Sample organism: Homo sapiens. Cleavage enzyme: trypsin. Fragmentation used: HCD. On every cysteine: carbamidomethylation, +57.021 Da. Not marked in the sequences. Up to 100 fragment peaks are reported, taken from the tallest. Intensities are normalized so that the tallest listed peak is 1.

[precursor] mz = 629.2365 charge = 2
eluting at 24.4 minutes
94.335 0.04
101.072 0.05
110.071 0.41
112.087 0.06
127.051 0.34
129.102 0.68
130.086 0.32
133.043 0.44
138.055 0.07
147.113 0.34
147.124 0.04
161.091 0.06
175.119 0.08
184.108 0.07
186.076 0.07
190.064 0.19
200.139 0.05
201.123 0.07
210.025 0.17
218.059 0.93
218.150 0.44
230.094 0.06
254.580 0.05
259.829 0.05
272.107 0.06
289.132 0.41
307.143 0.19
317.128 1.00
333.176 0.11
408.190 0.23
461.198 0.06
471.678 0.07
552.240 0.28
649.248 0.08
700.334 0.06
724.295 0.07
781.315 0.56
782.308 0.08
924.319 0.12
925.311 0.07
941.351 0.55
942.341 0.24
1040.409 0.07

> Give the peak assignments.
[(129.102, "y1-H2O+"), (130.086, "y1-NH3+"), (133.043, "a1+"), (147.113, "y1+"), (190.064, "a2+"), (218.059, "b2+"), (289.132, "a3+"), (307.143, "y2+"), (317.128, "b3+"), (408.190, "y3+"), (552.240, "y5+"), (724.295, "y7+"), (781.315, "y8+"), (924.319, "y9-NH3+"), (941.351, "y9+"), (1040.409, "y10+")]

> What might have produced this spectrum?
CGVCGGN(+0.98)GSTCK
Confidence: 0.99
Other candidates: n/a

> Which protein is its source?
A disintegrin and metalloproteinase with thrombospondin motifs 1 (ADAMTS1, Q9UHI8), residues 714 to 725.